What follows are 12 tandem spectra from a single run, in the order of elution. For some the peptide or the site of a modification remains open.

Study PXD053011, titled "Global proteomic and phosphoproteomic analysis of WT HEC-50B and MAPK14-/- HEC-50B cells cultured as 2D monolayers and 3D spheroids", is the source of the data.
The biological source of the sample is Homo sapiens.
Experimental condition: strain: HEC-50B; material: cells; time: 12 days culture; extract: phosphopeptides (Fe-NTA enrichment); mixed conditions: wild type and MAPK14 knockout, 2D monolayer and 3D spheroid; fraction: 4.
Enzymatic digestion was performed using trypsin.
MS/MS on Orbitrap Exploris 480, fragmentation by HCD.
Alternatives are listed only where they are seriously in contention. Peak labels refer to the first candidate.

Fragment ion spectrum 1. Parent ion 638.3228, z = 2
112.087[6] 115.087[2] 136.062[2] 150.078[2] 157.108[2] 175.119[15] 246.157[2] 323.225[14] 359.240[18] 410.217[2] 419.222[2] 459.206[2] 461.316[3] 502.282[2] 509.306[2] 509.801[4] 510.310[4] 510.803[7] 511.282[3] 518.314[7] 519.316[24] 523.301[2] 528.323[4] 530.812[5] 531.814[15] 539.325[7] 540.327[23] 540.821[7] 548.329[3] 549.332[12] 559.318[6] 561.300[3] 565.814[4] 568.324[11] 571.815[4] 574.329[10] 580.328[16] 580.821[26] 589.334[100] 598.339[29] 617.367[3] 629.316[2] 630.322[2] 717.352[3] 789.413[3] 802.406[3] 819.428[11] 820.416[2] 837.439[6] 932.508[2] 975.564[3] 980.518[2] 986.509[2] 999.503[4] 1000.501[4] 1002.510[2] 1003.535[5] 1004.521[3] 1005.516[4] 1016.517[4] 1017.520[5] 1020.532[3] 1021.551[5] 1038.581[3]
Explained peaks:
| m/z | ion |
|---|---|
| 112.087 | imm(R-NH3) |
| 157.108 | y1-H2O |
| 175.119 | y1 |
| 246.157 | y2 |
| 359.240 | y3 |
| 410.217 | b5-H3PO4^2+ |
| 459.206 | b5^2+ |
| 461.316 | b1 |
| 502.282 | b7-H3PO4^2+ |
| 561.300 | y5 |
| 589.334 | precursor-H3PO4^2+ |
| 617.367 | b3-H3PO4 |
| 629.316 | precursor-H2O^2+ |
| 630.322 | y6-H3PO4 |
| 717.352 | y7-H3PO4 |
| 819.428 | b5-H3PO4 |
| 932.508 | b6-H3PO4 |
Interpretation: [TMTpro]-RSS[Phospho]SDIAR (prob. 75%) / [TMTpro]-RS[Phospho]SSDIAR (prob. 20%)
These differ only in where the modification sits.

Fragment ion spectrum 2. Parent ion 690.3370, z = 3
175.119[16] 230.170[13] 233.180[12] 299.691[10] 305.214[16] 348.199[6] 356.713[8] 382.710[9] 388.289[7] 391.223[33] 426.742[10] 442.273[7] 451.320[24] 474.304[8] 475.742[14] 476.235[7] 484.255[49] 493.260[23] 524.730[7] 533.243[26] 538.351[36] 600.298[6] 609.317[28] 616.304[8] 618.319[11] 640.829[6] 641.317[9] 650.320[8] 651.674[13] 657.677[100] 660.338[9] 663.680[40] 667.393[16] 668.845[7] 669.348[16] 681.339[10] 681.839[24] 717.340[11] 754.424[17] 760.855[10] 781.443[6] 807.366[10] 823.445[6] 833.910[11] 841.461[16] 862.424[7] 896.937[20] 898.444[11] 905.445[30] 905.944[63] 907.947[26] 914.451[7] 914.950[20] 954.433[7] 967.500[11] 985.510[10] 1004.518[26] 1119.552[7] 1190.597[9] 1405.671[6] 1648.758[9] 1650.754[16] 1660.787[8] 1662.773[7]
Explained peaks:
| m/z | ion |
|---|---|
| 299.691 | b2^2+ |
| 305.214 | tag ion |
| 348.199 | b3-NH3^2+ |
| 356.713 | b3^2+ |
| 391.223 | b4-H3PO4^2+ |
| 426.742 | b5-H3PO4^2+ |
| 442.273 | b1 |
| 451.320 | y1 |
| 484.255 | b6-H3PO4^2+ |
| 524.730 | b6-NH3^2+ |
| 533.243 | b6^2+ |
| 538.351 | y2 |
| 657.677 | precursor-H3PO4^3+ |
| 667.393 | y3 |
| 717.340 | b10-H3PO4^2+ |
| 754.424 | y4 |
| 760.855 | b11-H3PO4^2+ |
| 781.443 | b4-H3PO4 |
| 823.445 | y5-H2O |
| 841.461 | y5 |
| 967.500 | b6-H3PO4 |
| 1004.518 | y6 |
| 1119.552 | y7 |
| 1190.597 | y8 |
Interpretation: [TMTpro]-HRNS[Phospho]ADYSSESK[TMTpro] (prob. 99%)
Calculated monoisotopic mass: 2067.9872 Da; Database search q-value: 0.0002

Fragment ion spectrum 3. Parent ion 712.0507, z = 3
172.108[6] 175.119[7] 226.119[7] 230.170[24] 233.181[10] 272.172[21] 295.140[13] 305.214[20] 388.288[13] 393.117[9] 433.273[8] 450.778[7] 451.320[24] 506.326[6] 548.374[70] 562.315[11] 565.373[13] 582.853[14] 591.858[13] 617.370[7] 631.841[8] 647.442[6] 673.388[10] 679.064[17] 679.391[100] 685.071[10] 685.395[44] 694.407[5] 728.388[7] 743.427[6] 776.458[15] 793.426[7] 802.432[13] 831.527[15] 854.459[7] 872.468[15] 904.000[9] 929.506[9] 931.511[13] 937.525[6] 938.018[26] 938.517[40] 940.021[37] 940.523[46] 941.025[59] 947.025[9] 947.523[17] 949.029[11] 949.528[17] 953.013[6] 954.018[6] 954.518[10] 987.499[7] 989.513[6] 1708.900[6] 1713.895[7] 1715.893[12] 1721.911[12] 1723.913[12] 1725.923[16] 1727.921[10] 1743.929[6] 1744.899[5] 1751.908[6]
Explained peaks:
| m/z | ion |
|---|---|
| 305.214 | tag ion |
| 451.320 | y1 |
| 582.853 | b5-H3PO4^2+ |
| 617.370 | b3-H3PO4 |
| 631.841 | b5^2+ |
| 679.391 | precursor-H3PO4^3+ |
| 743.427 | y3 |
| 793.426 | b8-H3PO4^2+ |
| 854.459 | y4-H2O |
| 872.468 | y4 |
| 987.499 | y5 |
Interpretation: [TMTpro]-S[Phospho]RSK[TMTpro]DEYEK[TMTpro] (prob. 60%) / [TMTpro]-SRS[Phospho]K[TMTpro]DEYEK[TMTpro] (prob. 35%)
These differ only in where the modification sits.

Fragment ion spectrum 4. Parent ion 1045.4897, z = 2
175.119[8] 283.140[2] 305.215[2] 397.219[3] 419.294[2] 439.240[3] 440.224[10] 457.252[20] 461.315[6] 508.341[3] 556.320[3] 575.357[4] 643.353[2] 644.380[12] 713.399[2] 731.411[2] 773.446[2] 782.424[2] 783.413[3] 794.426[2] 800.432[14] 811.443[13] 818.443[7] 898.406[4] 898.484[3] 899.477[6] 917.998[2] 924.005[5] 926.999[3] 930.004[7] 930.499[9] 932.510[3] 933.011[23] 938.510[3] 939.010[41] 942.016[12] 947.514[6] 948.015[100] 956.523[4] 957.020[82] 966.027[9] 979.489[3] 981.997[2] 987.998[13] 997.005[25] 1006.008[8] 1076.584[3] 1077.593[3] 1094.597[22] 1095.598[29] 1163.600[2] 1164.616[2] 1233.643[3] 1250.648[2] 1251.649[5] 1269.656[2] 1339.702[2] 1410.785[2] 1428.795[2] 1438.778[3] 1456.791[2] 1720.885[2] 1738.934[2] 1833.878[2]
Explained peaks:
| m/z | ion |
|---|---|
| 175.119 | y1 |
| 283.140 | int(PGQ) |
| 305.215 | tag ion |
| 397.219 | y8-H2O^2+ |
| 439.240 | y4-H2O |
| 440.224 | y4-NH3 |
| 457.252 | y4 |
| 461.315 | b1 |
| 556.320 | y5 |
| 575.357 | b2 |
| 643.353 | y6 |
| 644.380 | b3-H3PO4 |
| 731.411 | b4-H3PO4 |
| 811.443 | y8 |
| 898.406 | b5-H3PO4 |
| 1076.584 | y11-H2O |
| 1077.593 | y11-H2O isotope |
| 1094.597 | y11 |
| 1095.598 | y11 isotope |
| 1250.648 | y13-H3PO4 |
Interpretation: [TMTpro]-RNS[Phospho]SS[Phospho]PVSPASVPGQR (prob. 80%) / [TMTpro]-RNS[Phospho]SSPVS[Phospho]PASVPGQR (prob. 15%)
These differ only in where the modification sits.

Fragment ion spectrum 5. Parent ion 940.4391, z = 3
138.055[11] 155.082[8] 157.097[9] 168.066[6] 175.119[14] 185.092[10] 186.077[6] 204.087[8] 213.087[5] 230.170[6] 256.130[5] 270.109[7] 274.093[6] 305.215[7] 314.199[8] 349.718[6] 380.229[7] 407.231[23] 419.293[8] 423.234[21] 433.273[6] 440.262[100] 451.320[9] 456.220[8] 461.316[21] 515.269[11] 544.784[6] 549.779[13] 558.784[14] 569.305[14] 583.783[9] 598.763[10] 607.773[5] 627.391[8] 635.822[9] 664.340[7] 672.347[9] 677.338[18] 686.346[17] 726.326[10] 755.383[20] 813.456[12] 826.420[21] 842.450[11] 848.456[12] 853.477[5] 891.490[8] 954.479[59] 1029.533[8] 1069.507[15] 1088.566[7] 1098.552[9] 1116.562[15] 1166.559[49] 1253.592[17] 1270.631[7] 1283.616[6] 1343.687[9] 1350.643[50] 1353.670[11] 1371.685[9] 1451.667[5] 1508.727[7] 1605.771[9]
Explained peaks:
| m/z | ion |
|---|---|
| 155.082 | int(PG) |
| 157.097 | int(SP-CO) |
| 175.119 | y1 |
| 185.092 | int(SP) |
| 213.087 | int(PD) |
| 256.130 | int(PGT) |
| 270.109 | int(PDG) |
| 305.215 | tag ion |
| 314.199 | b3-H3PO4^2+ |
| 349.718 | b4-H3PO4^2+ |
| 407.231 | b5-H3PO4^2+ |
| 423.234 | y4-NH3 |
| 440.262 | y4 |
| 456.220 | b5^2+ |
| 461.316 | b1 |
| 515.269 | b7-H3PO4^2+ |
| 558.784 | b8-H3PO4^2+ |
| 569.305 | y5 |
| 583.783 | y11^2+ |
| 598.763 | b8-H2O^2+ |
| 607.773 | b8^2+ |
| 627.391 | b3-H3PO4 |
| 635.822 | b10-H3PO4^2+ |
| 686.346 | b11-H3PO4^2+ |
| 726.326 | b11-H2O^2+ |
| 755.383 | y6 |
| 813.456 | b5-H3PO4 |
| 826.420 | y7 |
| 954.479 | y9 |
| 1029.533 | b7-H3PO4 |
| 1069.507 | y10 |
| 1116.562 | b8-H3PO4 |
| 1166.559 | y11 |
| 1253.592 | y12 |
| 1270.631 | b10-H3PO4 |
| 1350.643 | y13 |
| 1371.685 | b11-H3PO4 |
| 1508.727 | y15 |
| 1605.771 | y16 |
Interpretation: [TMTpro]-RPS[Phospho]ADSESPGTPSPDGAAWEPPAR (prob. 99%)
Calculated monoisotopic mass: 2818.2884 Da

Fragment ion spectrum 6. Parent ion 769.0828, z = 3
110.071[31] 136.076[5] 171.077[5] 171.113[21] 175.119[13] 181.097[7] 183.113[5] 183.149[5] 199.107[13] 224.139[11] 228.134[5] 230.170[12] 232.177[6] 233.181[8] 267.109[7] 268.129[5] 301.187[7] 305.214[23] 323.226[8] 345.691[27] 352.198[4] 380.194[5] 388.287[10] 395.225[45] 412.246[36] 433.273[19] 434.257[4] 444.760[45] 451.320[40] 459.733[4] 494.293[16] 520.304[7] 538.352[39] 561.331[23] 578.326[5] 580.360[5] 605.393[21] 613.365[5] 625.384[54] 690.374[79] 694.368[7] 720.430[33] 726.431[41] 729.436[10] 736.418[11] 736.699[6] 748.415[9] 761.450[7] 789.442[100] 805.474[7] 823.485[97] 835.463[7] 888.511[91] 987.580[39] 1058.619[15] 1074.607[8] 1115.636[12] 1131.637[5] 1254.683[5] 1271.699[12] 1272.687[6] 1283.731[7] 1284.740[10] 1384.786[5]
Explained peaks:
| m/z | ion |
|---|---|
| 171.113 | int(VA) |
| 181.097 | int(PT-H2O) |
| 199.107 | int(PT) |
| 228.134 | int(VAG) |
| 305.214 | tag ion |
| 412.246 | y5^2+ |
| 433.273 | b1 |
| 451.320 | y1 |
| 538.352 | y2 |
| 561.331 | b2 |
| 625.384 | y3 |
| 690.374 | b3 |
| 726.431 | y4 |
| 736.418 | precursor-H3PO4^3+ |
| 761.450 | a4 |
| 789.442 | b4 |
| 805.474 | y5-H2O |
| 823.485 | y5 |
| 888.511 | b5 |
| 987.580 | b6 |
| 1058.619 | b7 |
| 1115.636 | b8 |
| 1271.699 | b10-H3PO4 |
| 1384.786 | b11-H3PO4 |
Interpretation: [TMTpro]-QQEVVVAGS[Phospho]SLPTSSK[TMTpro] (prob. 50%) / [TMTpro]-QQEVVVAGSS[Phospho]LPTSSK[TMTpro] (prob. 45%)
These differ only in where the modification sits.

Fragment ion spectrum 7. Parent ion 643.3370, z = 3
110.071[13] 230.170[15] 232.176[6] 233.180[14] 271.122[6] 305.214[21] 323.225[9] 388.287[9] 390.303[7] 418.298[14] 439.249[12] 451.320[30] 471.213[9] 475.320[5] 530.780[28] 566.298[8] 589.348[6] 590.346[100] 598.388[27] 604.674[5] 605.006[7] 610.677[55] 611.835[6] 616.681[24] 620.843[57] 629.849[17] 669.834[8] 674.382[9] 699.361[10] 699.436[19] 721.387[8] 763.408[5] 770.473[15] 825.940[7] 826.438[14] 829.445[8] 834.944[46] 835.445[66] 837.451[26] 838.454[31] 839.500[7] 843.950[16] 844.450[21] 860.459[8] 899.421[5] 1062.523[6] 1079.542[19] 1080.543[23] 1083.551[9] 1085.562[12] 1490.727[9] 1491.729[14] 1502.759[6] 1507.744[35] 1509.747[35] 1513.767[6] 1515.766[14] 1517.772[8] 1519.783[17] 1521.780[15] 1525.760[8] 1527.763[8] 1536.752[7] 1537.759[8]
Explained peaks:
| m/z | ion |
|---|---|
| 305.214 | tag ion |
| 390.303 | a1 |
| 418.298 | b1 |
| 439.249 | b5^2+ |
| 451.320 | y1 |
| 475.320 | b2 |
| 530.780 | b7-H3PO4^2+ |
| 566.298 | b8-H3PO4^2+ |
| 590.346 | b3 |
| 598.388 | y2 |
| 610.677 | precursor-H3PO4^3+ |
| 620.843 | y8-H3PO4^2+ |
| 669.834 | y8^2+ |
| 699.436 | y3 |
| 721.387 | b4 |
| 770.473 | y4 |
| 839.500 | y5-H3PO4 |
| 860.459 | b5-NH3 |
Interpretation: [TMTpro]-LGDMRNS[Phospho]ATFK[TMTpro] (prob. 99%)
Calculated monoisotopic mass: 1926.9884 Da; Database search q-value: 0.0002

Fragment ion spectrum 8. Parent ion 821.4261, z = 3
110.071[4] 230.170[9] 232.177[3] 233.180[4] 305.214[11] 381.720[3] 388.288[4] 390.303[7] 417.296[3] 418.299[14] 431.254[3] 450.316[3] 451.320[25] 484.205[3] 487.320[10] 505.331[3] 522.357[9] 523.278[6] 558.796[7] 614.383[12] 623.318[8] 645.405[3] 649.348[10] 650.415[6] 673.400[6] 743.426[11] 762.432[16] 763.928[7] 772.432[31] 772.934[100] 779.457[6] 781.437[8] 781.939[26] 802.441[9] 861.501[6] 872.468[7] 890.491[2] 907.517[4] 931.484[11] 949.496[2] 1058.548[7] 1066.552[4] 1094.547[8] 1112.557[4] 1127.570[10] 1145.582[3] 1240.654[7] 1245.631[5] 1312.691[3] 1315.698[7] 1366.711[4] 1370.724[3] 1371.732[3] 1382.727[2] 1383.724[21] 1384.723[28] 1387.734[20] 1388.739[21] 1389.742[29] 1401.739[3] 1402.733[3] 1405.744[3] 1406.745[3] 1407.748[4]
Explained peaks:
| m/z | ion |
|---|---|
| 305.214 | tag ion |
| 381.720 | y4-NH3^2+ |
| 451.320 | y1 |
| 505.331 | y2-NH3 |
| 522.357 | y2 |
| 649.348 | b3 |
| 650.415 | y3 |
| 762.432 | b4 |
| 779.457 | y4 |
| 861.501 | b5 |
| 890.491 | y5-NH3 |
| 907.517 | y5 |
| 1245.631 | b9-H3PO4 |
Interpretation: [TMTpro]-DTQIVS[Phospho]DAEVIQEQAK[TMTpro] (prob. 90%)
Calculated monoisotopic mass: 2461.2598 Da; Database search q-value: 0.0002

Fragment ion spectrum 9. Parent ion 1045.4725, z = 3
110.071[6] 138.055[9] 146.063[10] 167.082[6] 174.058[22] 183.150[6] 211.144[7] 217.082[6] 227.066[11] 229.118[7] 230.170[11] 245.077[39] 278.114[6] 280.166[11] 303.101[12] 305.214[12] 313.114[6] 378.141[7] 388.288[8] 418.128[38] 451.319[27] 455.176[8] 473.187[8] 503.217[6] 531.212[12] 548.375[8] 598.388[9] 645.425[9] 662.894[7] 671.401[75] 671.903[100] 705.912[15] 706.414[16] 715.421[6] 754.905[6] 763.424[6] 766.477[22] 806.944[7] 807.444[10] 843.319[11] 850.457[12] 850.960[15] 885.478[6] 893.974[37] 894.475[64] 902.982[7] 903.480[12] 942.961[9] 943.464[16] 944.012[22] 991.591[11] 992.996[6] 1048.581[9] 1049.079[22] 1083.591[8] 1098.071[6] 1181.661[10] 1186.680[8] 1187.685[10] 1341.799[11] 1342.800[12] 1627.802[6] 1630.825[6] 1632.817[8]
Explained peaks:
| m/z | ion |
|---|---|
| 146.063 | a1 |
| 174.058 | b1 |
| 303.101 | b2 |
| 305.214 | tag ion |
| 378.141 | int(S[Phospho]PL) |
| 418.128 | b3 |
| 451.319 | y1 |
| 473.187 | int(EDLD) |
| 503.217 | a4 |
| 531.212 | b4 |
| 598.388 | y2 |
| 662.894 | y9-NH3^2+ |
| 671.401 | y9^2+ |
| 671.903 | y9^2+ isotope |
| 705.912 | y10-H3PO4^2+ |
| 706.414 | y10-H3PO4^2+ isotope |
| 754.905 | y10^2+ |
| 763.424 | y11-H3PO4^2+ |
| 766.477 | y4 |
| 806.944 | y12-H3PO4^2+ |
| 807.444 | y12-H3PO4^2+ isotope |
| 843.319 | b7-H3PO4 |
| 850.457 | y13-H3PO4^2+ |
| 850.960 | y13-H3PO4^2+ isotope |
| 893.974 | y14-H3PO4^2+ |
| 894.475 | y14-H3PO4^2+ isotope |
| 942.961 | y14^2+ |
| 943.464 | y14^2+ isotope |
| 991.591 | y6 |
| 1048.581 | y17-H3PO4^2+ |
| 1049.079 | y17-H3PO4^2+ isotope |
| 1341.799 | y9 |
| 1342.800 | y9 isotope |
Interpretation: [Acetyl]-MEDLDQS[Phospho]PLVSSSDS[Phospho]PPRPQPAFK[TMTpro] (prob. 99%)
Calculated monoisotopic mass: 3133.4041 Da; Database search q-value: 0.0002

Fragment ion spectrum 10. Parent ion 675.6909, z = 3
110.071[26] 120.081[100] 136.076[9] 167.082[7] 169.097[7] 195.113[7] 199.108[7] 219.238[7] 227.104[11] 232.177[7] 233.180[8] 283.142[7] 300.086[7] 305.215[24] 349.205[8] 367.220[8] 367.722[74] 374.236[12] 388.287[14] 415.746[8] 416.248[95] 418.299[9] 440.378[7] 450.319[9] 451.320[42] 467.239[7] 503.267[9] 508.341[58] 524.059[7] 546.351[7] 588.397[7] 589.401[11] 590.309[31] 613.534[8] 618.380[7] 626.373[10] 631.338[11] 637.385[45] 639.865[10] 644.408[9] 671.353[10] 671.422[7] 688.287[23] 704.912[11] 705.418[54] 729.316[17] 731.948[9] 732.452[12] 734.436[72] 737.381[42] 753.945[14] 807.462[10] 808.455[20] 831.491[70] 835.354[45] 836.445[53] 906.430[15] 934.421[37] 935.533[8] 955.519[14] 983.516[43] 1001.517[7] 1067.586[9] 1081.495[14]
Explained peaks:
| m/z | ion |
|---|---|
| 120.081 | imm(F) |
| 195.113 | int(PP) |
| 199.108 | int(PE-CO) |
| 227.104 | int(PE) |
| 305.215 | tag ion |
| 367.722 | y4^2+ |
| 416.248 | y5^2+ |
| 451.320 | y1 |
| 508.341 | y2 |
| 590.309 | b3-H3PO4 |
| 637.385 | y3 |
| 688.287 | b3 |
| 734.436 | y4 |
| 737.381 | b4-H3PO4 |
| 831.491 | y5 |
| 835.354 | b4 |
| 836.445 | b5-H3PO4 |
| 906.430 | a5 |
| 934.421 | b5 |
| 983.516 | b6-H3PO4 |
| 1081.495 | b6 |
Interpretation: [TMTpro]-S[Phospho]TDFVFIPPEGK[TMTpro] (prob. 65%) / [TMTpro]-ST[Phospho]DFVFIPPEGK[TMTpro] (prob. 30%)
These differ only in where the modification sits.

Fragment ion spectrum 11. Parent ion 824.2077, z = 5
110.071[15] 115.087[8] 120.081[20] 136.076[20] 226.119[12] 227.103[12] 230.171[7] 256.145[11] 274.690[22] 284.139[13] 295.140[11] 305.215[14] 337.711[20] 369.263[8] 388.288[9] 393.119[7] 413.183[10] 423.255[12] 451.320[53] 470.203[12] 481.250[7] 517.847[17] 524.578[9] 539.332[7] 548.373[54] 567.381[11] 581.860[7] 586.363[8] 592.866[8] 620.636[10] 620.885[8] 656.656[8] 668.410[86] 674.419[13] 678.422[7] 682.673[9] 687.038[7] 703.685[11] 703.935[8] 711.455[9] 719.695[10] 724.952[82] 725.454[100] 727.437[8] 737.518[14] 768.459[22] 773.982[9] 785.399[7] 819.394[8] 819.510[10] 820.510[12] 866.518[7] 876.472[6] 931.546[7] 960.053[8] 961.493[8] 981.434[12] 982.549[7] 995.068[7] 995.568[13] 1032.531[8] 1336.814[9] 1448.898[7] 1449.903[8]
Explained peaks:
| m/z | ion |
|---|---|
| 120.081 | imm(F) |
| 226.119 | int(PQ) |
| 256.145 | int(PW-CO) |
| 274.690 | y2^2+ |
| 284.139 | int(PW) |
| 305.215 | tag ion |
| 337.711 | y4-H3PO4^2+ |
| 369.263 | b1^2+ |
| 393.119 | int(PQS[Phospho]) |
| 413.183 | int(PWE) |
| 451.320 | y1 |
| 470.203 | int(PWEG) |
| 517.847 | b4^2+ |
| 548.373 | y2 |
| 567.381 | b5^2+ |
| 668.410 | b7^2+ |
| 674.419 | y4-H3PO4 |
| 724.952 | b8^2+ |
| 725.454 | b8^2+ isotope |
| 737.518 | b1 |
| 866.518 | b10^2+ |
| 876.472 | y6-H3PO4 |
| 995.068 | b13^2+ |
| 995.568 | b13^2+ isotope |
| 1448.898 | b8 |
| 1449.903 | b8 isotope |
Interpretation: [TMTpro]-K[TMTpro]PSLVSDLPWEGAAPQS[Phospho]PSFSGSEDSGS[Phospho]PK[TMTpro] (prob. 35%) / [TMTpro]-K[TMTpro]PSLVSDLPWEGAAPQSPSFS[Phospho]GSEDSGS[Phospho]PK[TMTpro] (prob. 20%) / [TMTpro]-K[TMTpro]PSLVSDLPWEGAAPQSPSFSGS[Phospho]EDSGS[Phospho]PK[TMTpro] (prob. 20%) / [TMTpro]-K[TMTpro]PSLVSDLPWEGAAPQSPS[Phospho]FSGSEDSGS[Phospho]PK[TMTpro] (prob. 10%)
These differ only in where the modification sits.

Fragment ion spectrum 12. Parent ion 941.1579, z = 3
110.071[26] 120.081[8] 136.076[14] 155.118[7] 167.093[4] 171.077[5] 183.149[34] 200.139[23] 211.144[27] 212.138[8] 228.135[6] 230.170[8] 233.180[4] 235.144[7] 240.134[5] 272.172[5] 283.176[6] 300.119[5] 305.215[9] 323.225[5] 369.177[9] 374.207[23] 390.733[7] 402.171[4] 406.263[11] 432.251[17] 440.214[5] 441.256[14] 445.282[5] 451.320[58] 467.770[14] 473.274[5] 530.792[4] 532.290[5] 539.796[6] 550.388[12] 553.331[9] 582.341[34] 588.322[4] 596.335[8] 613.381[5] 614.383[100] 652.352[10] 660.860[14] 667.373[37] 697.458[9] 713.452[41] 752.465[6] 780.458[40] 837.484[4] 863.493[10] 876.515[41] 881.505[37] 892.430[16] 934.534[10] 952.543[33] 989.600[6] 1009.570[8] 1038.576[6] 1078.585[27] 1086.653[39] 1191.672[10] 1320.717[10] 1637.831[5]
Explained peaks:
| m/z | ion |
|---|---|
| 120.081 | imm(F) |
| 136.076 | imm(Y) |
| 183.149 | int(PI-CO) |
| 200.139 | int(NL-CO) |
| 211.144 | int(PI) |
| 228.135 | int(NL) |
| 305.215 | tag ion |
| 374.207 | int(PIY) |
| 406.263 | b1 |
| 451.320 | y1 |
| 473.274 | int(PIYV) |
| 553.331 | b2 |
| 614.383 | y2 |
| 667.373 | b3 |
| 713.452 | y3 |
| 752.465 | a4 |
| 780.458 | b4 |
| 863.493 | b5-H2O |
| 876.515 | y4 |
| 881.505 | b5 |
| 934.534 | b6-H2O |
| 952.543 | b6 |
| 989.600 | y5 |
| 1009.570 | b7 |
| 1078.585 | b8-H3PO4 |
| 1086.653 | y6 |
| 1191.672 | b9-H3PO4 |
| 1320.717 | b10-H3PO4 |
| 1637.831 | b13-H3PO4 |
Interpretation: [TMTpro]-TFNLTAGS[Phospho]LESTEPIYVYK[TMTpro] (prob. 99%)
Calculated monoisotopic mass: 2820.4484 Da; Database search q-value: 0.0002